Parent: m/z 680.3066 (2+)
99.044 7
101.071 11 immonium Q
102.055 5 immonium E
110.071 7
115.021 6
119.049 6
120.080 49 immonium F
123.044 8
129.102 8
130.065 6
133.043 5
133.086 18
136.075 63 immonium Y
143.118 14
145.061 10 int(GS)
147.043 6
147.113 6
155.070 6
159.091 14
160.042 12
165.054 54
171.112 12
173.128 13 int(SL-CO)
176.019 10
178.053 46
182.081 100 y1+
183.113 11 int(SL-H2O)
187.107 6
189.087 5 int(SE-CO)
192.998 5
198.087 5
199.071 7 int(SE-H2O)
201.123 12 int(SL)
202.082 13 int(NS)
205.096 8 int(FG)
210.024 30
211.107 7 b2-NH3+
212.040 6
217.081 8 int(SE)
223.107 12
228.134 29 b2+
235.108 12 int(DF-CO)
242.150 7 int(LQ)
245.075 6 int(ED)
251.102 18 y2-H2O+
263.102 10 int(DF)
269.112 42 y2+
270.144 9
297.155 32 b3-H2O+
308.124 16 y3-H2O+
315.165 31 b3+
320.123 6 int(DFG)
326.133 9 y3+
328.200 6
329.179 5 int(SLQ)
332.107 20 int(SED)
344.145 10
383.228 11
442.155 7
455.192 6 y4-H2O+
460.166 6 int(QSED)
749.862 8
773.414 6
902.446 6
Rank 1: INSLQSEDFGSY
Confidence in the match: 0.80
Competing matches: none

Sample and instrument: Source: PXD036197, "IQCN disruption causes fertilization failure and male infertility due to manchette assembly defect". Biological source: Mus musculus. Experimental condition: strain: C57BL/6J; material: testis; time: 8 weeks of age; extract: calmodulin immunoprecipitation eluate. The peptides come from proteins digested with trypsin. Note that the instrument was Q Exactive HF. Fragment peaks have been charge-reduced to 1+ wherever their charge could be determined.